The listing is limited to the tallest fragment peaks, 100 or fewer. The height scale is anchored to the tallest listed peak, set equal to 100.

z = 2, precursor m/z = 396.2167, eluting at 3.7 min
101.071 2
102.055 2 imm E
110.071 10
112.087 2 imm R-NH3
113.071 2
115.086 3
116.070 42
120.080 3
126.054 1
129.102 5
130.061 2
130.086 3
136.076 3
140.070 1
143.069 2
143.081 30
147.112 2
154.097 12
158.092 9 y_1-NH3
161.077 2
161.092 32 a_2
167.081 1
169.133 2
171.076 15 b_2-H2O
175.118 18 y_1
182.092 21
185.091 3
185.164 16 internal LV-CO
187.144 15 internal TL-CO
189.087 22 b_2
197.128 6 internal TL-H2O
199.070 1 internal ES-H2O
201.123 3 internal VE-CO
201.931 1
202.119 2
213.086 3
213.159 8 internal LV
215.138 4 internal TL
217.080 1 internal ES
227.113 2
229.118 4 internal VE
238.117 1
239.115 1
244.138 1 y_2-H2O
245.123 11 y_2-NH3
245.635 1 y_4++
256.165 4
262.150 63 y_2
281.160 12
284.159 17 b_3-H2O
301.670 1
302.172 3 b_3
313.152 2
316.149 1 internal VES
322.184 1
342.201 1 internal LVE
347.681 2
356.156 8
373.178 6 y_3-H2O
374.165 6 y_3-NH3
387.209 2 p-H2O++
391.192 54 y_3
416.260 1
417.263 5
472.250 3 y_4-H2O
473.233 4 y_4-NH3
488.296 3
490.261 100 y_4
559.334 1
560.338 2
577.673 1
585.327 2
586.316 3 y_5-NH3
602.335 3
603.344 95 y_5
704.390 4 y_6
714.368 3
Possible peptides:
1. STLVESR [firm]
Mods: none; Elemental formula: C32H58N10O13; Error: +0.5 ppm; Matched intensity: 72%; Stretches of unproven order: none

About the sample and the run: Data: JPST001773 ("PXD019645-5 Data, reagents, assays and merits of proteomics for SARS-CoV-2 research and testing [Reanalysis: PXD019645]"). The proteins underwent trypsin digestion. Measurements were performed with Orbitrap Fusion Lumos as the instrument.